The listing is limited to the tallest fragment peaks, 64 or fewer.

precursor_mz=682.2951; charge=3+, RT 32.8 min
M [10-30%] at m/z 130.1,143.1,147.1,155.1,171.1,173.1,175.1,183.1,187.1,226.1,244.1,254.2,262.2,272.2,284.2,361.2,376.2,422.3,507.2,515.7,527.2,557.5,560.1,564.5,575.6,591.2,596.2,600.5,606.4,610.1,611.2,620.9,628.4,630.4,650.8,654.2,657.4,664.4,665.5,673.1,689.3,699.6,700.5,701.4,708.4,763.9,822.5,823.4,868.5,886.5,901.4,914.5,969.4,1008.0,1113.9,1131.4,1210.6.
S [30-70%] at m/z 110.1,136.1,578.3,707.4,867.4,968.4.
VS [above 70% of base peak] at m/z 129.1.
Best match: DVKEADQGAYTC[Carbamidomethyl]EAMNSR
Confidence: 0.98
Mods: carbamidomethylation on C12
Error: +0.4 ppm
Intensity explained: 40%
Bonds covered: 13 of 17
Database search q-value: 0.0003
Protein: Basement membrane-specific heparan sulfate proteoglycan core protein (Hspg2, Q05793)
Residues the ladder does not order: D1-V2, K3-A5, D6-Q7
Peak annotations:
mz,ion
136.1,Imm-Y
578.3,y5
867.4,y7
968.4,y8
707.4,y6
868.5,y7 iso1
187.1,a2
254.2,y4++
708.4,y6 iso1
507.2,y4
262.2,y2
969.4,y8 iso1
272.2,b5++
630.4,y11++
914.5,b9
611.2,y16+++
175.1,y1
1131.4,y9
376.2,y3
422.3,b8++
244.1,y2-H2O
689.3,y6-H2O

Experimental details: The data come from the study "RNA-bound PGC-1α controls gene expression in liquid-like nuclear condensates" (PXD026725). Taxonomy: Mus musculus. enzyme=trypsin. Expect fragment mass errors of up to 0.5 m/z.